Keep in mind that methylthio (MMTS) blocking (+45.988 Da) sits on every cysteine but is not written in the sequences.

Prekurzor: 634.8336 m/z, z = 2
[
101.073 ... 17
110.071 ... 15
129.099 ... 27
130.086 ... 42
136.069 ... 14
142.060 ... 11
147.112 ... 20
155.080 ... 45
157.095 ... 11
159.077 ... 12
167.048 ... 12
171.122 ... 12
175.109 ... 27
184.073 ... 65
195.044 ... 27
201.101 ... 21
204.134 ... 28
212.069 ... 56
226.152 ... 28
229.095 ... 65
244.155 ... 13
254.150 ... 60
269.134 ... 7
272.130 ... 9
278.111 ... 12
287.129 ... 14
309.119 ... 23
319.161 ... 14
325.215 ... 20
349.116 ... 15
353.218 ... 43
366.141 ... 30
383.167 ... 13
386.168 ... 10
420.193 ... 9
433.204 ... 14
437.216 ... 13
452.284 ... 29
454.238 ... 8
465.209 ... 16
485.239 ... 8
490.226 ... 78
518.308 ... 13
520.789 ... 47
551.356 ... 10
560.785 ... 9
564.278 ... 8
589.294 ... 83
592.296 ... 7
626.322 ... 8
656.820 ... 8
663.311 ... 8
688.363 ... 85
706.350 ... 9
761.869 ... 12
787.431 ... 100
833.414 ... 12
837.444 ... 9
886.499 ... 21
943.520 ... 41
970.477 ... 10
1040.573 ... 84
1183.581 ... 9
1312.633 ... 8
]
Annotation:
ion	m/z
y1 +K	147.112
y2 +G	204.134
y3 +D	319.161
y4 +N	433.204
y5 +G	490.226
y6 +V	589.294
y7 +V	688.363
y8 +V	787.431
y9 +V	886.499
y10 +G	943.520
y11 +P	1040.573
y11^2	520.789
b2 +NN	229.095
b4 +PG	383.167
y1-17	130.086
b2-17	212.069
b3-17	309.119
b4-17	366.141
b5-17	465.209
b6-17	564.278
a2	201.101
parent-17^2	626.322
internal PG	155.080
internal PGV	254.150
internal PGVV	353.218
internal VGND	386.168
internal PGVVV	452.284
internal PGVVVV	551.356
Candidates, best first:
1. NNPGVVVVGNDGK (prob. 0.99)
PTMs: none
Monoisotopic mass: 1267.6521 Da
Precursor mass error: +0.5 ppm
Cleavages seen: 11 of 12
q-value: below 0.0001
Source protein: Lectin, mannose binding 1 like (LMAN1L, Q5F3E6)
Position in protein: 154-166
Likely also present: TTSAQVEGGVHGLHSYEK (3+), giving y5 663.311, y7 833.414, y8 970.477, y11 1183.581, y12 1312.633

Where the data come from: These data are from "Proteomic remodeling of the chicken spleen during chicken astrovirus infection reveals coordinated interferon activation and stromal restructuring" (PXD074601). Source organism: Gallus gallus. Sample details: strain: specific-pathogen-free White Leghorn; material: spleen; time: 4 days post-infection. Digest: trypsin. The instrument in this experiment was Q Exactive.